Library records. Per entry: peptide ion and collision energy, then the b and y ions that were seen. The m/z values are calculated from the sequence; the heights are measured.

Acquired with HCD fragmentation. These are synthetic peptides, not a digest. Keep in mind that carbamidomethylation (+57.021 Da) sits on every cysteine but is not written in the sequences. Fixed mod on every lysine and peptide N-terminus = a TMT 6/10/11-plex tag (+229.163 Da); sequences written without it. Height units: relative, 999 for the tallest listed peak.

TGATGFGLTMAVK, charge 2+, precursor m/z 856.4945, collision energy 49
331.218 889 b1
376.276 609 y1
388.239 999 b2
459.276 809 b3
475.344 160 y2
546.381 110 y3
560.324 420 b4
617.346 689 b5
677.422 40 y4
764.414 350 b6
778.469 30 y5
821.435 599 b7
934.520 130 b8
1035.567 60 b9
1166.608 20 b10

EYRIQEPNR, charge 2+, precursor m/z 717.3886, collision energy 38
175.119 609 y1
289.162 20 y2
359.213 210 b1
386.215 999 y3
456.754 40 y7(2+)
515.257 40 y4
522.276 40 b2
524.785 120 b6(2+)
538.286 869 y8(2+)
573.311 50 b7(2+)
630.333 170 b8(2+)
643.316 70 y5
678.377 140 b3
756.400 140 y6
791.461 30 b4
919.520 50 b5
1048.562 280 b6
1075.564 30 y8

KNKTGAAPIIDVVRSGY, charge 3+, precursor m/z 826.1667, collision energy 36
182.081 150 y1
239.103 50 y2
482.236 90 y4
529.868 120 b3(2+)
580.392 160 b4(2+)
581.304 80 y5
587.428 170 b1
608.903 230 b5(2+)
644.421 639 b6(2+)
679.940 829 b7(2+)
680.373 999 y6
701.471 50 b2
728.466 100 b8(2+)
785.008 350 b9(2+)
795.400 130 y7
841.550 130 b10(2+)
899.064 999 b11(2+)
908.484 130 y8
945.536 60 y16(2+)
948.598 120 b12(2+)
998.132 70 b13(2+)
1021.568 70 y9
1118.620 410 y10
1189.658 90 y11
1287.835 40 b6
1317.716 70 y13
1418.764 40 y14

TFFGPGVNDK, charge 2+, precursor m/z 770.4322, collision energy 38
331.218 539 b1
376.276 999 y1
429.748 60 y6(2+)
478.286 569 b2
491.303 140 y2
605.346 290 y3
625.355 410 b3
682.376 380 b4
704.414 80 y4
836.450 150 b6
858.488 380 y6
915.510 490 y7
935.519 110 b7
1049.562 60 b8
1062.578 220 y8
1164.589 220 b9
1209.646 120 y9

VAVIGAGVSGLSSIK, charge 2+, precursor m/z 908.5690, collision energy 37
329.239 539 b1
376.276 559 y1
400.276 949 b2
489.360 160 y2
499.344 999 b3
576.392 190 y3
612.428 380 b4
663.424 230 y4
669.450 220 b5
740.487 150 b6
776.508 50 y5
797.508 170 b7
833.529 120 y6
896.577 100 b8
920.561 210 y7
983.609 50 b9
1019.630 40 y8
1040.630 40 b10
1076.651 130 y9
1147.688 70 y10
1153.714 40 b11
1204.710 250 y11
1240.746 30 b12
1317.794 140 y12
1327.778 20 b13
1416.862 50 y13
1440.862 10 b14
1487.899 70 y14